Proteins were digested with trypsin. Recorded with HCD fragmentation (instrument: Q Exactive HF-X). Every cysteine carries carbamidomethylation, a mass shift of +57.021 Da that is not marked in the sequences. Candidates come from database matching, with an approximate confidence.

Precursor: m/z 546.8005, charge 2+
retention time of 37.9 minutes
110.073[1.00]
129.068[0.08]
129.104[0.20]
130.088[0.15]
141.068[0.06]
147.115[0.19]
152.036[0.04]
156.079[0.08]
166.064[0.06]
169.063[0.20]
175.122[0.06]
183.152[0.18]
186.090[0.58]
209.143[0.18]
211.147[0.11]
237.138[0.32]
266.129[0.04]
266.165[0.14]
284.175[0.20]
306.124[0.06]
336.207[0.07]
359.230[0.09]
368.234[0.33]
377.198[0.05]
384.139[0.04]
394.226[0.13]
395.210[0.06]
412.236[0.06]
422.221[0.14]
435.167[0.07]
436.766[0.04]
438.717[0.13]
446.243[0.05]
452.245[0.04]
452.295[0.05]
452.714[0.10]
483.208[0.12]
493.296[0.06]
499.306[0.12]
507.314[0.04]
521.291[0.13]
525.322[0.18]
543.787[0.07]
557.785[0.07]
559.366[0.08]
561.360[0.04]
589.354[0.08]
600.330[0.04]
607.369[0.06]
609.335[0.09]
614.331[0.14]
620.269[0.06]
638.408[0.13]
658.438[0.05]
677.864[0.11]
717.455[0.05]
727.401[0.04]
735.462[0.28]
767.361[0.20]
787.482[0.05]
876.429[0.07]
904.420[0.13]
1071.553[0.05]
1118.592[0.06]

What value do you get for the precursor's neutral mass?
Take the m/z, subtract 1.00728, multiply what remains by 2, and you get 1091.586 Da.

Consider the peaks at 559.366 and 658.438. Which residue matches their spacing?
The two peaks differ by 99.072; this matches valine (V), residue mass 99.068.

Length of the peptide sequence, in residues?
10 amino acid residues.

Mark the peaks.
175.122	y1
559.366	y5
658.438	y6
787.482	y7
169.063	b2
306.124	b3
435.167	b4
152.036	b2-NH3
141.068	a2
110.073	immonium H

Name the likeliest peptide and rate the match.
* (-17.03)-QGHEVTAIVR - near certain
Another precursor seems to contribute: GQVHVMDHPLIQHK, charge 3, m/z 546.96; its peaks: y1 147.115, b2 186.090, y2 284.175, y3 412.236, b4 422.221, b5 521.291, y4 525.322, y5 638.408, y6 735.462, b7 767.361, b8 904.420, y9 1118.592